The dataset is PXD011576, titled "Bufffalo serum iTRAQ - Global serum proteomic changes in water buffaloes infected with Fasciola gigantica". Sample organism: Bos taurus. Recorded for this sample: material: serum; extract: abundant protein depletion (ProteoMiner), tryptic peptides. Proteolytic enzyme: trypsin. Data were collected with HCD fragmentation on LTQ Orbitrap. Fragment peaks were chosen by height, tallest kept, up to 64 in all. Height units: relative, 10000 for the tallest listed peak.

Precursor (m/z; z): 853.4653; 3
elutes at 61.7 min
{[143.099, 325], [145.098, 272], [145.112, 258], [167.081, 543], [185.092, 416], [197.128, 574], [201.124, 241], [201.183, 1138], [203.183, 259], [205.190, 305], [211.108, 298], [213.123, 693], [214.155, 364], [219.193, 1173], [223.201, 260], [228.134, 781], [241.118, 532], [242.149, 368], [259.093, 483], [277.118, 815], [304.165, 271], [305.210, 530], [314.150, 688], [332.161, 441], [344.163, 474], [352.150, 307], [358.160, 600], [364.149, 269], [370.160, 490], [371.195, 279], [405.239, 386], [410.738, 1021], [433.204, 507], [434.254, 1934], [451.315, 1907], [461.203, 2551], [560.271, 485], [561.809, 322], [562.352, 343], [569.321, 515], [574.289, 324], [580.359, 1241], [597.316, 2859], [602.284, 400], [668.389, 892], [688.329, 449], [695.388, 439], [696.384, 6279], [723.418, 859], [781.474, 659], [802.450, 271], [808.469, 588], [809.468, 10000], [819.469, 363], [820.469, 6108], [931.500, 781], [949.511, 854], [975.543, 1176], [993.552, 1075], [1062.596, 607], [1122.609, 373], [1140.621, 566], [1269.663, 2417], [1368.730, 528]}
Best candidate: [iTRAQ8plex]-EYVLPSFEVQLEPE[Methyl]EK[iTRAQ8plex] 90%
Chemical formula: C104[13C]14H184N24[15N]2O36
Calculated monoisotopic mass: 2557.3777 Da
Precursor mass error: -1.4 ppm
Share of listed intensity explained: 83%
Bond coverage: 14 of 15
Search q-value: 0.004
Protein's organism: Bos taurus
Residues the ladder does not order: P5-S6
Fragment matches:
167.081: PS-H2O internal
185.092: PS internal
213.123: PE[Methyl]-CO internal
214.155: QL-CO internal
228.134: VQ internal
241.118: PE[Methyl] internal
242.149: QL internal
277.118: FE internal
305.210: tag ion
314.150: PSF-H2O internal
332.161: PSF internal
352.150: EPE[Methyl]-H2O internal
364.149: SFE internal
370.160: EPE[Methyl] internal
410.738: y4++
434.254: b1
451.315: y1
461.203: PSFE internal
560.271: PSFEV internal
562.352: y2-H2O
569.321: a2
580.359: y2
597.316: b2
668.389: a3
688.329: PSFEVQ internal
696.384: b3
723.418: y3
781.474: a4
809.468: b4
820.469: y4
931.500: y5-H2O
949.511: y5
975.543: b6-H2O
993.552: b6
1062.596: y6
1122.609: b7-H2O
1140.621: b7
1269.663: b8
1368.730: b9